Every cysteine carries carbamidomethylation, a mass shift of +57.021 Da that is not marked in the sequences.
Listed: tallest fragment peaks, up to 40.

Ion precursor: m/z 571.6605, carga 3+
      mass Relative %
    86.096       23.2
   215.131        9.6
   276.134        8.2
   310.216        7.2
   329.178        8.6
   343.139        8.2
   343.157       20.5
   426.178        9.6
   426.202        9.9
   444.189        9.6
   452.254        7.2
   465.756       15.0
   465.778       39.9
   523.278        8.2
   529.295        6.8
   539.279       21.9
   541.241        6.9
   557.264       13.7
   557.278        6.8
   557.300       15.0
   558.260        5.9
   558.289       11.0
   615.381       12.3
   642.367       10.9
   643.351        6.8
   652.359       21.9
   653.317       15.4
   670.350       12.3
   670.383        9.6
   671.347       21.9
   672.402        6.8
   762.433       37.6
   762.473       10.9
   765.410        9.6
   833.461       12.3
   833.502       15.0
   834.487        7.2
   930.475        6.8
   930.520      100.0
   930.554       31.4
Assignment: ITLNDLIPAFQNLLK
Confidence in the match: strong, 90%
Modified residues: none
Formula: C80H133N19O22
Theoretical neutral mass: 1711.9873 Da
Precursor mass error: -16.1 ppm
Bond coverage: 6 of 14
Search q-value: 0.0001
From protein: Serine/threonine-protein phosphatase 2A 65 kDa regulatory subunit A beta isoform (PPP2R1B, P30154)
Location: 290-304
Protein's organism: Homo sapiens
Order not fixed by the main ion series: I1-D5, Q11-K15
What each peak is:
  86.096 L/I immonium
  310.216 b3-H2O
  465.778 y8(2+)
  539.279 b5-H2O
  557.300 b5
  615.381 y5
  670.383 b6
  762.473 y6
  833.502 y7
  930.554 y8

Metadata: Material from Homo sapiens was analysed. One-shot shotgun proteome profiling of a human induced pluripotent stem cell line without prefractionation, using a long monolithic silica C18 capillary column and a long gradient. Measurements were made in triplicate to build a customised protein database. Sample details: strain: 201B7 induced pluripotent stem cell line (passage 32); material: cell lysate tryptic digest. Digestion was done with trypsin. Source instrument: TripleTOF 5600.